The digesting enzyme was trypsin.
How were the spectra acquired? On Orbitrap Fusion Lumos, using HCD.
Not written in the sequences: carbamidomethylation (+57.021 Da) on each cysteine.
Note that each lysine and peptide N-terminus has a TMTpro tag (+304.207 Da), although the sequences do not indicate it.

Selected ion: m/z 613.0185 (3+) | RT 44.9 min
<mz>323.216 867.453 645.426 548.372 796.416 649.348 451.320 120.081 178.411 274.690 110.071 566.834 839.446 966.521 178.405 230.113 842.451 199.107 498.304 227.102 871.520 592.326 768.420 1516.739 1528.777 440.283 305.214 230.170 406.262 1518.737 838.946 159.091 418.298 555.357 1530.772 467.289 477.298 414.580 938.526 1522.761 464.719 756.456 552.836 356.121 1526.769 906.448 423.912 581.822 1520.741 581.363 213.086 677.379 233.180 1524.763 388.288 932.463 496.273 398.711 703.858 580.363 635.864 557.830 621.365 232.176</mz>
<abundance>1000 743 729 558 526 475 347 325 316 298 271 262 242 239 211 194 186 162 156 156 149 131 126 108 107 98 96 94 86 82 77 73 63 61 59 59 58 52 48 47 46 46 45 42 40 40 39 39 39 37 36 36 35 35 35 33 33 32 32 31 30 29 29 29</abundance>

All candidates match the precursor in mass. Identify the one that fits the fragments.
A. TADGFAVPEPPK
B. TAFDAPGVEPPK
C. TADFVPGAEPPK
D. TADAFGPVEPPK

(A)
b and y ions that find a matching peak: 13 for A, 7 for B, 8 for C and 9 for D.

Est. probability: 0.99
Peak assignments: y3++ 323.216 | b6+ 867.453 | y3+ 645.426 | y2+ 548.372 | b5+ 796.416 | b4+ 649.348 | y1+ 451.320 | immonium F 120.081 | y2++ 274.690 | b7+ 966.521 | PE-CO internal 199.107 | PE internal 227.102 | y5+ 871.520 | b3+ 592.326 | a5+ 768.420 | whole tag 305.214 | b1+ 406.262 | b2+ 477.298 | a7+ 938.526 | y4-H2O+ 756.456